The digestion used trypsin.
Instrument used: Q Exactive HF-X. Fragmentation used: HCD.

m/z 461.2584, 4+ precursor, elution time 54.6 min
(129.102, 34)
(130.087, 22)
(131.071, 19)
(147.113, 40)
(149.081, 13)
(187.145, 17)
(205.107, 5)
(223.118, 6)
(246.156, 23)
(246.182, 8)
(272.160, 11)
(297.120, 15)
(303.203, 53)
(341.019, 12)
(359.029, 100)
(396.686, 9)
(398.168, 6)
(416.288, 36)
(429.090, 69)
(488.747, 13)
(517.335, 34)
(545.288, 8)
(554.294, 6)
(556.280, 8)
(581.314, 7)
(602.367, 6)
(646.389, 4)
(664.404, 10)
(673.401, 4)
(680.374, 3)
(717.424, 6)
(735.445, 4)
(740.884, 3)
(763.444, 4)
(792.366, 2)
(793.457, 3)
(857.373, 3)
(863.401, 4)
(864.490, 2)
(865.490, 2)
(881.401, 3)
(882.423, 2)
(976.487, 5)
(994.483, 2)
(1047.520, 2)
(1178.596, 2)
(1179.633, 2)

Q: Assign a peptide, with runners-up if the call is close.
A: EGQTKEHALLAFTLGVK
Probability correct: 0.99
Alternatives: nothing close

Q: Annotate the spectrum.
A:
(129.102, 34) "y1-H2O"
(130.087, 22) "y1-NH3"
(131.071, 19) "?"
(147.113, 40) "y1"
(149.081, 13) "?"
(187.145, 17) "?"
(205.107, 5) "?"
(223.118, 6) "?"
(246.156, 23) "?"
(246.182, 8) "y2"
(272.160, 11) "internal TLG"
(297.120, 15) "b3-H2O"
(303.203, 53) "y3"
(341.019, 12) "?"
(359.029, 100) "?"
(396.686, 9) "b7-H2O++"
(398.168, 6) "b4-H2O"
(416.288, 36) "y4"
(429.090, 69) "?"
(488.747, 13) "b9-H2O++"
(517.335, 34) "y5"
(545.288, 8) "b10-H2O++"
(554.294, 6) "b10++"
(556.280, 8) "?"
(581.314, 7) "?"
(602.367, 6) "?"
(646.389, 4) "y6-H2O"
(664.404, 10) "y6"
(673.401, 4) "?"
(680.374, 3) "?"
(717.424, 6) "y7-H2O"
(735.445, 4) "y7"
(740.884, 3) "?"
(763.444, 4) "?"
(792.366, 2) "b7-H2O"
(793.457, 3) "?"
(857.373, 3) "?"
(863.401, 4) "b8-H2O"
(864.490, 2) "?"
(865.490, 2) "?"
(881.401, 3) "?"
(882.423, 2) "?"
(976.487, 5) "b9-H2O"
(994.483, 2) "?"
(1047.520, 2) "?"
(1178.596, 2) "?"
(1179.633, 2) "?"

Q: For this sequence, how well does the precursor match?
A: Calculated m/z: 461.2585; error: -0.1 ppm.